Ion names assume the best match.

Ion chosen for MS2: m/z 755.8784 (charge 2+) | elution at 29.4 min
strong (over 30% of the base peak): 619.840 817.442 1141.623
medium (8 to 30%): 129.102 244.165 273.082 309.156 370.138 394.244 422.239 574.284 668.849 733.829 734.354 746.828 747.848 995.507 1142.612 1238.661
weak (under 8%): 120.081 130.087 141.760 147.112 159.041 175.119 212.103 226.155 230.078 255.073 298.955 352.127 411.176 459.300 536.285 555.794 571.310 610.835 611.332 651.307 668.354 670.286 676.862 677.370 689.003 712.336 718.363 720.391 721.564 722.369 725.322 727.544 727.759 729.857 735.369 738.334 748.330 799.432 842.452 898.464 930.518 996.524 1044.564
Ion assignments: y(1)-H2O (129.10), y(1)-NH3 (130.09), y(1) (147.11), b(1) (159.04), internal-NP (212.10), y(2)-H2O (226.16), y(2) (244.17), b(2)-H2O (255.07), b(2) (273.08), internal-NPP (309.16), b(3)-H2O (352.13), b(3) (370.14), internal-PPNI (422.24), y(4) (459.30), y(11)++ (571.31), internal-PSSSSK (574.28), y(12)-H2O++ (610.84), y(12)-NH3++ (611.33), y(12)++ (619.84), y(13)-NH3++ (668.35), y(13)++ (676.86), y(7) (720.39), y(8)-H2O (799.43), y(8) (817.44), y(9) (930.52), y(10) (1044.56), y(11) (1141.62), y(12) (1238.66)
Leading candidate: (carb)-DNPPNIPSSSSKPK [0.99]
Chemical formula: C63H103N19O24 | Monoisotopic mass: 1509.7423 Da | Precursor mass error: -0.1 ppm | Backbone bonds with an ion: 10 of 13 | Measured neutral mass: 1509.742 Da | Order taken from the database: S11-K12

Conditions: Species: Homo sapiens. Conditions of this sample: strain: U2OS; treatment: hydroxyurea; time: 24 h; extract: His10-SUMO-2 conjugate purification (denaturing). Proteins were digested with trypsin. The method of fragmentation was HCD.